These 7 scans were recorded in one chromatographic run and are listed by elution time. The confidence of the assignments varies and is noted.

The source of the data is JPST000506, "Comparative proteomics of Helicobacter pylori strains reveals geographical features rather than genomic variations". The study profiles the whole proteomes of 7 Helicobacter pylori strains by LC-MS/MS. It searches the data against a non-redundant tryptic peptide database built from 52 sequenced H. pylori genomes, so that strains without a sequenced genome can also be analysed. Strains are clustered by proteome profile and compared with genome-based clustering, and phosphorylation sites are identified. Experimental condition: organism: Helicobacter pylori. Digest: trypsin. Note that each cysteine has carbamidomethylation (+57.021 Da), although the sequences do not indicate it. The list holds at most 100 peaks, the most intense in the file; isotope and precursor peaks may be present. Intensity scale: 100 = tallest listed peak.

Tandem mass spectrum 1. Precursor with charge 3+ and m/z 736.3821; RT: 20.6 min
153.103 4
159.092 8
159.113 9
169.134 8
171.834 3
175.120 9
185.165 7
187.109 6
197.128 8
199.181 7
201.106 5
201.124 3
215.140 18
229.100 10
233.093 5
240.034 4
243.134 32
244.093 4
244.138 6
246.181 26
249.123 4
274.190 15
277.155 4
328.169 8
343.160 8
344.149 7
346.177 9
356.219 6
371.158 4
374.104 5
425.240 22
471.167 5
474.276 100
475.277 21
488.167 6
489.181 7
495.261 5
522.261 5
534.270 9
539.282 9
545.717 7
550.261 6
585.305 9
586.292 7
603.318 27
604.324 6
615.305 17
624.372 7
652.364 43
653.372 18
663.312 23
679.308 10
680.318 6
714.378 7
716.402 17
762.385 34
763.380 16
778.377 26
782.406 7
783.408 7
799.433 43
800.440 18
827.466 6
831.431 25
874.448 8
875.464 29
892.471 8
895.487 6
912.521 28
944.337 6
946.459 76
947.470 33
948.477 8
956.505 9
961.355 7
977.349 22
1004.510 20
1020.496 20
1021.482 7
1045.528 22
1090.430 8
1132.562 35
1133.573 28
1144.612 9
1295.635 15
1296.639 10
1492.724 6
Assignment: PVLDNIFLYSVDDLEPMVK
Confidence in the match: near certain
Cleavages seen: 14 of 18
Taxon: Helicobacter pylori
Fragment annotation: 246.181 y(2) +VK | 474.276 y(4) +PM | 603.318 y(5) +E | 716.402 y(6) +L | 831.431 y(7) +D | 946.459 y(8) +D | 1045.528 y(9) +V | 1132.562 y(10) +S | 1295.635 y(11) +Y | 197.128 b(2) +PV | 425.240 b(4) +LD | 539.282 b(5) +N | 652.364 b(6) +I | 799.433 b(7) +F | 912.521 b(8) +L | 585.305 y(5)-18 | 586.292 y(5)-17 | 522.261 b(5)-17 | 782.406 b(7)-17 | 895.487 b(8)-17 | 1144.612 b(10)-18 | 169.134 a(2) | 624.372 a(6) | 159.113 int(SV-28) | 187.109 int(SV) | 201.106 int(PM-28) | 215.140 int(LE-28) | 229.100 int(PM) | 243.134 int(LE) | 277.155 int(LY) | 328.169 int(PMV) | 343.160 int(LDN) | 244.138 int(LE)+i | 475.277 y(4)+i | 604.324 y(5)+i | 653.372 b(6)+i | 783.408 b(7)-17+i | 800.440 b(7)+i | 947.470 y(8)+i | 948.477 y(8)+2i | 1133.573 y(10)+i | 1296.639 y(11)+i

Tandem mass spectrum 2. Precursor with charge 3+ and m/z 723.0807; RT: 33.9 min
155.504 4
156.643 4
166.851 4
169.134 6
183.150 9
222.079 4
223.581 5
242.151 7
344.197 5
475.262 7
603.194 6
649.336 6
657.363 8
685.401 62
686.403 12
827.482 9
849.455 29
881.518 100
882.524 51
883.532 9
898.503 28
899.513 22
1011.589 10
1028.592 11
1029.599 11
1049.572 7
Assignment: PIEGFLVAAIQFPVPIVNSR
Confidence in the match: very likely
Cleavages seen: 7 of 19
Taxon: Helicobacter pylori
Fragment annotation: 475.262 y(4) | 685.401 y(6) +PI | 881.518 y(8) +PV | 1028.592 y(9) +F | 657.363 b(6) | 898.503 b(9) +VAA | 1011.589 b(10) +I | 183.150 a(2) | 242.151 int(IQ) | 344.197 int(FPV) | 686.403 y(6)+i | 882.524 y(8)+i | 883.532 y(8)+2i | 899.513 b(9)+i | 1029.599 y(9)+i

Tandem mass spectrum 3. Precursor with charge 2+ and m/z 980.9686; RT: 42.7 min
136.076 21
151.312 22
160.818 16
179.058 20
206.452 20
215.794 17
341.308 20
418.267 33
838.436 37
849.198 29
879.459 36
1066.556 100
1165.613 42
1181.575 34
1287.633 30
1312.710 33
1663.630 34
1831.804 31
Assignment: EEDGAFFVIDYQTSLAR
Confidence in the match: very likely
Cleavages seen: 4 of 16
Peptide ends: one end was not made by the enzyme
Fragment annotation: 838.436 y(7) | 1066.556 y(9) +ID | 1165.613 y(10) +V | 1312.710 y(11) +F | 136.076 imm(Y)

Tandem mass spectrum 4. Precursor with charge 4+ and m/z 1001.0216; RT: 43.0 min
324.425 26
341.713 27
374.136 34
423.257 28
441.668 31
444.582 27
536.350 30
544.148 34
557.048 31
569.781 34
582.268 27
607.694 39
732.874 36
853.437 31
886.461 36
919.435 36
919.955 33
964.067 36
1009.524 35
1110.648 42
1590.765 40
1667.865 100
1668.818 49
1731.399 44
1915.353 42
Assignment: ARDLSSEHIEIVNPEM[+15.9949]PLATINEDAQLNFSLIIYK with an M+1 precursor
Confidence in the match: toss-up
Other candidates: ARDLSSEHIEIVNLEMPLATINEDAQLNFSLIIYK with an M+1 precursor - long shot
Fragment annotation for the first candidate: 423.257 y(3) +IYK | 536.350 y(4) +I | 1110.648 y(9) | 1667.865 y(14) | 1009.524 b(9) | 569.781 b(10)(2+) +E | 732.874 b(13)(2+) +IVN | 919.435 b(16)(2+) +PEM[+15.9949] | 374.136 int(PEM[+15.9949])

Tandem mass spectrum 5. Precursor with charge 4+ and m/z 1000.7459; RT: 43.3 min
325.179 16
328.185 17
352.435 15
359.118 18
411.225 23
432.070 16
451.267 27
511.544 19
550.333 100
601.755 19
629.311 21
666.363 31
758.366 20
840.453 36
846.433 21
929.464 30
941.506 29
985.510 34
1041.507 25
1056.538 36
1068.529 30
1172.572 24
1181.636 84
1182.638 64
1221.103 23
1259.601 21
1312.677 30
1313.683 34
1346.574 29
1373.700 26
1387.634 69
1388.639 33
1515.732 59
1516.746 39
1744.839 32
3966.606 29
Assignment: VIDENIRPMLMMDGGDLEILDIKESDDYIDVYIR with an M+1 precursor
Confidence in the match: very likely
Cleavages seen: 13 of 33
Fragment annotation: 451.267 y(3) +YIR | 550.333 y(4) +V | 941.506 y(7) +YID | 1056.538 y(8) +D | 1387.634 y(11) +ESD | 1515.732 y(12) +K | 758.366 y(12)(2+) | 985.510 y(16)(2+) | 1221.103 y(21)(2+) | 328.185 b(3) +VID | 840.453 b(7) | 1068.529 b(9) +PM | 1181.636 b(10) +L | 1312.677 b(11) +M | 1041.507 y(17)-17(2+) | 359.118 int(DEN) | 1182.638 b(10)+i | 1313.683 b(11)+i | 1388.639 y(11)+i | 1516.746 y(12)+i

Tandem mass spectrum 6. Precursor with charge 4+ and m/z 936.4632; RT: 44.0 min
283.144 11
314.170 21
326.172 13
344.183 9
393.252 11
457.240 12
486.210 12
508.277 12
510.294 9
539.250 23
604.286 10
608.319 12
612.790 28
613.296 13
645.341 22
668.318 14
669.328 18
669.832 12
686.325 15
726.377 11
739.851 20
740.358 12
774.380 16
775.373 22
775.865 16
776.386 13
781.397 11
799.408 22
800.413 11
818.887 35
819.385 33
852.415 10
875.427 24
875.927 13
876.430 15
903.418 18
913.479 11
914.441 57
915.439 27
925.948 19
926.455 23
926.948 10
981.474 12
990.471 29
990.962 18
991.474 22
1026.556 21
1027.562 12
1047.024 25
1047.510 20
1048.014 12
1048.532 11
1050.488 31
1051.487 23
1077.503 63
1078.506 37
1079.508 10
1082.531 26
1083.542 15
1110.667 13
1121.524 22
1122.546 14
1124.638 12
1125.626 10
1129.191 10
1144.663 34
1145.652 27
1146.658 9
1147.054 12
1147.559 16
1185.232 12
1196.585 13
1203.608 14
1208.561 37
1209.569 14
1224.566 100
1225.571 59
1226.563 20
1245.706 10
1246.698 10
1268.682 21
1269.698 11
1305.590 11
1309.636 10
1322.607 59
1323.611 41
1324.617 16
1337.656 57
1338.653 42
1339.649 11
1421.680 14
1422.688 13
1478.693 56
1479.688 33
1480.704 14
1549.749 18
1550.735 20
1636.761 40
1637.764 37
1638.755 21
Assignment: none found

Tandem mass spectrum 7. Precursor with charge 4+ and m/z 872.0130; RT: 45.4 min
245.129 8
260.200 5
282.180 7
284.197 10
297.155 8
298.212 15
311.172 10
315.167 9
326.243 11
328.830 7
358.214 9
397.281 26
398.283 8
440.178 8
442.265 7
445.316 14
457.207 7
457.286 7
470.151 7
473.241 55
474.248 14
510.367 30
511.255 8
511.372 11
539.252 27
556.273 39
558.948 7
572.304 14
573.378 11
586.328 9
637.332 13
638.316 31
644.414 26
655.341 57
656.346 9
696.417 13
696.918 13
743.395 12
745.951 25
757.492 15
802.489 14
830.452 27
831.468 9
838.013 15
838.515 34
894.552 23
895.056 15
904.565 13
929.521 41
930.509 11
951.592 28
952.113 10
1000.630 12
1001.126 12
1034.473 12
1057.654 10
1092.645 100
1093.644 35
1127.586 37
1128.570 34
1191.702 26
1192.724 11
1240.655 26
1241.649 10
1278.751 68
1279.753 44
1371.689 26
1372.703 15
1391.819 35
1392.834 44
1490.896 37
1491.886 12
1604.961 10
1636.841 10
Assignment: GDGLNVVPFIDIMLVLLAIVLSVSTFIAQGKIK with an M+1 precursor
Confidence in the match: near certain
Cleavages seen: 21 of 32
Fragment annotation: 260.200 y(2) +IK | 445.316 y(4) +GK | 573.378 y(5) +Q | 644.414 y(6) +A | 757.492 y(7) +I | 904.565 y(8) +F | 1092.645 y(10) +ST | 1191.702 y(11) +V | 1278.751 y(12) +S | 1391.819 y(13) +L | 696.417 y(13)(2+) | 1490.896 y(14) +V | 745.951 y(14)(2+) | 802.489 y(15)(2+) +I | 838.013 y(16)(2+) +A | 894.552 y(17)(2+) +L | 1000.630 y(19)(2+) +VL | 457.207 b(5) | 556.273 b(6) +V | 655.341 b(7) +V | 1127.586 b(11) | 1240.655 b(12) +I | 1371.689 b(13) +M | 440.178 b(5)-17 | 539.252 b(6)-17 | 637.332 b(7)-18 | 638.316 b(7)-17 | 245.129 int(PF) | 284.197 int(AIV) | 298.212 int(LLA) | 326.243 int(LVL) | 358.214 int(PFI) | 397.281 int(VLLA) | 457.286 int(IMLV) | 473.241 int(PFID) | 586.328 int(PFIDI) | 398.283 int(VLLA)+i | 474.248 int(PFID)+i | 656.346 b(7)+i | 696.918 y(13)(2+)+i | 838.515 y(16)(2+)+i | 895.056 y(17)(2+)+i | 1001.126 y(19)(2+)+i | 1093.644 y(10)+i | 1241.649 b(12)+i | 1279.753 y(12)+i | 1372.703 b(13)+i | 1392.834 y(13)+i